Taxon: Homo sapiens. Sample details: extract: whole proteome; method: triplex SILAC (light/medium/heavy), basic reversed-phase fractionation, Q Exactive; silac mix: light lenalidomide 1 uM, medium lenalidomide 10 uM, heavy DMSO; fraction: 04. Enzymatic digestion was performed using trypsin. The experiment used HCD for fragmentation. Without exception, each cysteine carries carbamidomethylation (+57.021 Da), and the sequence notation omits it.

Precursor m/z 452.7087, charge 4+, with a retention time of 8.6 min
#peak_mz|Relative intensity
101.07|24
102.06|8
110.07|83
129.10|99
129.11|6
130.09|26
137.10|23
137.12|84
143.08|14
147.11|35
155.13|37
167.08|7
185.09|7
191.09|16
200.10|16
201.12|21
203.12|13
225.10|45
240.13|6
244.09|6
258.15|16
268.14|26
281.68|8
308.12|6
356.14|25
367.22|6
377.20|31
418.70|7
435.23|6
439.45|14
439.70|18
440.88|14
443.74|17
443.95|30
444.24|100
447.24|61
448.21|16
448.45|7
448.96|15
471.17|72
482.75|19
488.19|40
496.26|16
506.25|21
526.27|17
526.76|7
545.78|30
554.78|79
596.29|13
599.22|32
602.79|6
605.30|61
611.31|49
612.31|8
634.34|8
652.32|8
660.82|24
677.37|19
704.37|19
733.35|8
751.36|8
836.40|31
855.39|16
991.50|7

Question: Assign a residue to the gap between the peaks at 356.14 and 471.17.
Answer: The gap equals 115.03 and corresponds to aspartate (D), which has a residue mass of 115.03.

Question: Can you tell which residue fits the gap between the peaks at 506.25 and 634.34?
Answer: gap=128.09; residue=lysine (K); residue mass=128.09

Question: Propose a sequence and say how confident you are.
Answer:
1. HSMDQTGSKSDKETEK (0.99)

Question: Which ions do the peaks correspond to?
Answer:
101.07  Q immonium
102.06  E immonium
110.07  H immonium
129.10  y1-H2O+
130.09  y1-NH3+
147.11  y1+
225.10  b2+
244.09  int. DQ
258.15  y2-H2O+
356.14  b3+
377.20  y3+
418.70  y7++
448.21  p-H2O++++
448.45  p-NH3++++
471.17  b4+
482.75  y8++
506.25  y4+
526.27  y9++
545.78  y10-H2O++
554.78  y10++
596.29  y11-H2O++
599.22  b5+
605.30  y11++
634.34  y5+
660.82  y12-NH3++
836.40  y7+

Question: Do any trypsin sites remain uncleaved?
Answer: The peptide has 2, after K9 and K12.

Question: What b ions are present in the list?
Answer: b2, b3, b4 and b5.

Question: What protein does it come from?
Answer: Cytoskeleton-associated protein 5 (CKAP5, Q14008), residues 1800 to 1815.

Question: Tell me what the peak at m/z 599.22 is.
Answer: For m/z 599.22, the assignment is b5+: the first 5 residues (HSMDQ), charge 1+.